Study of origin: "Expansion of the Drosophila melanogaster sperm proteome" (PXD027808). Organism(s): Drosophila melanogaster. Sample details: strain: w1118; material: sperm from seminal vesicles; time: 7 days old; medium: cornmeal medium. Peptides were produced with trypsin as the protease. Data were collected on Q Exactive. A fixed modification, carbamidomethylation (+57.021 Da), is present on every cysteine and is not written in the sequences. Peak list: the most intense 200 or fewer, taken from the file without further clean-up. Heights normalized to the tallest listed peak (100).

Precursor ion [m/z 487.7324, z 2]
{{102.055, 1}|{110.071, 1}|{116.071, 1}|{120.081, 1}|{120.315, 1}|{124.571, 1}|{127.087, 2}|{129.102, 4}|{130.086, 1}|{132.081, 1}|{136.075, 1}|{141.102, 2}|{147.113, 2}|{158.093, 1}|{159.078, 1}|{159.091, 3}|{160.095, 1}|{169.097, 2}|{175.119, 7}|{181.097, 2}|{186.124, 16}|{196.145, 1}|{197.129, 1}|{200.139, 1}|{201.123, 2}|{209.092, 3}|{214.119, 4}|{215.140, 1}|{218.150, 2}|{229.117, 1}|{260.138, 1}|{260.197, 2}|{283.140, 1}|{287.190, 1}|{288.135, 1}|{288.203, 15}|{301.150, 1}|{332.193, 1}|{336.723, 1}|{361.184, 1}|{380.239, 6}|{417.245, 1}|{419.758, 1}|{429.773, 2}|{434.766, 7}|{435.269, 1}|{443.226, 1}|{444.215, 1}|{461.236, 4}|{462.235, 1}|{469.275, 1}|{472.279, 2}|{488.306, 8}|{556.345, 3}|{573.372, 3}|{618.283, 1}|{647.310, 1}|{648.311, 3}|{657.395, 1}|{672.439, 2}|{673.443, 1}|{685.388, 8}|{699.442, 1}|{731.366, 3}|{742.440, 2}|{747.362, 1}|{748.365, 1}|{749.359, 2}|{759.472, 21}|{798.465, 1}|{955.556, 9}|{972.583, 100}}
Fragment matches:
mz,ion
147.113,y1
218.150,y2
332.193,y3
461.236,y4
647.310,y5
129.102,y1-H2O
130.086,y1-NH3
200.139,y2-H2O
201.123,y2-NH3
443.226,y4-H2O
209.092,b2-H2O
102.055,a1
159.091,imm. W
160.095,imm. W isotope
Suggested sequence: EPTWENAK (probable)
PTMs: none
Molecular formula: C43H63N11O15
Mass error: -0.3 ppm
Intensity explained: 10%
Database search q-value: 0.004
Neutral mass: 973.450 Da